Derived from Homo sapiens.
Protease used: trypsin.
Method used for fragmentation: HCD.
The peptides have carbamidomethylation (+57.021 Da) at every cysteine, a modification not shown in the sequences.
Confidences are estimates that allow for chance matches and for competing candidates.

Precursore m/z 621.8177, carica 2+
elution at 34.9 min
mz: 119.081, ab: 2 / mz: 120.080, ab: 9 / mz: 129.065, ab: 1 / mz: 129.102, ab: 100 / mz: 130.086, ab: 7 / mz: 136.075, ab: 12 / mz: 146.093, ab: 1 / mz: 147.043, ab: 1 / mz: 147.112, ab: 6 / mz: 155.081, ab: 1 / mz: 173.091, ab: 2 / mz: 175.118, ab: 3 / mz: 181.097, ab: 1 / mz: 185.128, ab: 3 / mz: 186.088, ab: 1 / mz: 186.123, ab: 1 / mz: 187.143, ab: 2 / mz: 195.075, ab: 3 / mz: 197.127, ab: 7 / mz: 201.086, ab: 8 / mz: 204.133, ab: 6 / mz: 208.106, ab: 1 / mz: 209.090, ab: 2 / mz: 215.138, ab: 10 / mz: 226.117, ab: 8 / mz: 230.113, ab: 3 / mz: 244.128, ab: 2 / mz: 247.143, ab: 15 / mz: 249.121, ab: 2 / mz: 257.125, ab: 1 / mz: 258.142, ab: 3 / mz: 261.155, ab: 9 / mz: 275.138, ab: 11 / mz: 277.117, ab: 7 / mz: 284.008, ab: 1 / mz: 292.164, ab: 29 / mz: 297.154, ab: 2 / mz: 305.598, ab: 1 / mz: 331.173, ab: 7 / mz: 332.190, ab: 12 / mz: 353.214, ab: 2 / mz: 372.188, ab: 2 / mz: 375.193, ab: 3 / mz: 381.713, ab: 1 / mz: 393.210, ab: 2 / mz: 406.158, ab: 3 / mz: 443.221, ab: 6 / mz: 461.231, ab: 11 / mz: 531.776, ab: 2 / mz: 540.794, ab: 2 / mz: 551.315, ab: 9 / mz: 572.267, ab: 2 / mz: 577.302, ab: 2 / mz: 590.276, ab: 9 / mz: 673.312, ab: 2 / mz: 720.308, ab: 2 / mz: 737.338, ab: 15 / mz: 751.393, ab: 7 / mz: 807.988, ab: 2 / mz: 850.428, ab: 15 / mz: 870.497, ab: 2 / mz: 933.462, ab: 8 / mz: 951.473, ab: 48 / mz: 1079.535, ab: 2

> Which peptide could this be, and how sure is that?
YKTLFEEANK
Probability: 99%
Competing matches: none

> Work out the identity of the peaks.
120.080 -> imm F, 129.102 -> y1-18, 130.086 -> y1-17, 136.075 -> imm Y, 147.112 -> y1, 173.091 -> internal EA-28, 186.088 -> internal AN, 187.143 -> internal TL-28, 197.127 -> internal TL-18, 201.086 -> internal EA, 215.138 -> internal TL, 244.128 -> y2-17, 249.121 -> internal FE-28, 261.155 -> y2, 275.138 -> b2-17, 277.117 -> internal FE, 292.164 -> b2, 332.190 -> y3, 393.210 -> b3, 406.158 -> internal FEE, 443.221 -> y4-18, 461.231 -> y4, 531.776 -> y9-17^2+, 572.267 -> y5-18, 590.276 -> y5, 720.308 -> y6-17, 737.338 -> y6, 850.428 -> y7, 933.462 -> y8-18, 951.473 -> y8

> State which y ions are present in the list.
y1, y2, y3, y4, y5, y6, y7 and y8.

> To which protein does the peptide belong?
Testis-expressed protein 9 (TEX9, Q8N6V9), residues 253 to 262.

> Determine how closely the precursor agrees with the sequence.
Since the calculated m/z is 621.8219, the error works out to -6.7 ppm.

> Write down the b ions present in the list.
b2 and b3.